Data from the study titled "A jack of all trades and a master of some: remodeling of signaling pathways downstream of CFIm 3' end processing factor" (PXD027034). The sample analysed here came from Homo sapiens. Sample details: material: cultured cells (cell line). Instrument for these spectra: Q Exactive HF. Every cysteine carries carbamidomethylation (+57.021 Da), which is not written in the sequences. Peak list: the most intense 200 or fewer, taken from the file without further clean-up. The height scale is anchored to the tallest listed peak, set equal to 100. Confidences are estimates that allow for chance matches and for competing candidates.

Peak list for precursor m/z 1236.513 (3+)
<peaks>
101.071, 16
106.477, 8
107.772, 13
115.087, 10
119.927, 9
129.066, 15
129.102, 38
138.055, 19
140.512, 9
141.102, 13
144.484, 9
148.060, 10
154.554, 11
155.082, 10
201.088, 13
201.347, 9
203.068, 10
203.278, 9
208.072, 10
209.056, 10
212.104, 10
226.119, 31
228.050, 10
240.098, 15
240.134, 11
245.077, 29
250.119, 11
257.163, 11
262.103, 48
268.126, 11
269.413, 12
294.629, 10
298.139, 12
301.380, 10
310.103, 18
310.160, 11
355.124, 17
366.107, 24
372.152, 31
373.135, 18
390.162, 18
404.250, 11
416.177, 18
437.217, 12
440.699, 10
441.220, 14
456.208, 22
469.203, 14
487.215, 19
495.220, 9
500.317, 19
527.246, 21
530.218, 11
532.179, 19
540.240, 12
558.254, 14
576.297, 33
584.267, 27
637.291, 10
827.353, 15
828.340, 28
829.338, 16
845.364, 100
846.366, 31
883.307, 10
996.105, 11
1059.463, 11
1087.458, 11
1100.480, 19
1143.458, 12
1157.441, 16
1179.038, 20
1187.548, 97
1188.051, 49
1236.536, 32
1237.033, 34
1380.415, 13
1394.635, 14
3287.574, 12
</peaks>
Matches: unassigned
Neutral mass: 3706.517 Da